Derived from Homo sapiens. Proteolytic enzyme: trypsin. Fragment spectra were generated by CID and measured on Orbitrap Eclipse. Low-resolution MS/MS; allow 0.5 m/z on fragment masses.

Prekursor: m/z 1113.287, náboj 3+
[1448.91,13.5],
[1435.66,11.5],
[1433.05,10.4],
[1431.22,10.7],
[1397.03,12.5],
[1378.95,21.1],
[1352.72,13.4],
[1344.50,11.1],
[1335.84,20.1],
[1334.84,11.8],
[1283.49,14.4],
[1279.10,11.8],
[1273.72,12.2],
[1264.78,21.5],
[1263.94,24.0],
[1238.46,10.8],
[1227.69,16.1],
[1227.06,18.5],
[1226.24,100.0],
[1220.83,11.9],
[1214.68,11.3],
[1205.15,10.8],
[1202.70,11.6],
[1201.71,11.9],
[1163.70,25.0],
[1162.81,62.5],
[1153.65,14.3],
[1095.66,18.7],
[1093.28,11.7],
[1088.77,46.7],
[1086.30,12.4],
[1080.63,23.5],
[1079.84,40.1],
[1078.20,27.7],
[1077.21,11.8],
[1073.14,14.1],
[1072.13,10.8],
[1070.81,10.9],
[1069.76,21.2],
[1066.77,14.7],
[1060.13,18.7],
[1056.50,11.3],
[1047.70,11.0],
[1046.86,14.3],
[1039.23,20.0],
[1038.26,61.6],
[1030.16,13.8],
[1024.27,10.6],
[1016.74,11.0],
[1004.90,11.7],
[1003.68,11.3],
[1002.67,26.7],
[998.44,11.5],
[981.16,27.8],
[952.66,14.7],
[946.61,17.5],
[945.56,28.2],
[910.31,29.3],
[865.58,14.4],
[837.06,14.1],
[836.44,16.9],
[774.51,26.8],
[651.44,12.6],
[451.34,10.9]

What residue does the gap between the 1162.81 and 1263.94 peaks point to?
The separation is 101.13, consistent with threonine (T) at residue mass 101.05.

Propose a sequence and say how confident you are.
(tmtpro)-QILDWHFANLEFANATPLSTLSLK(tmtpro) [99%]

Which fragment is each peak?
451.34: y1 | 651.44: y3 | 774.51: b4 | 865.58: y5 | 910.31: b12²⁺ | 945.56: b13²⁺ | 952.66: y6 | 1002.67: b14²⁺ | 1038.26: b15²⁺ | 1079.84: b16-H2O²⁺ or b6-H2O | 1088.77: b16²⁺ | 1162.81: y8 | 1163.70: y8 iso1 | 1227.69: b7-NH3 | 1263.94: y9 | 1264.78: y9 iso1 | 1334.84: y10 | 1344.50: b21²⁺ | 1378.95: b22-H2O²⁺ | 1397.03: y22²⁺ | 1448.91: y11

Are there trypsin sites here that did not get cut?
Missed cleavages: none.

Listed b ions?
b4, b12, b13, b14, b15, b16 and b21.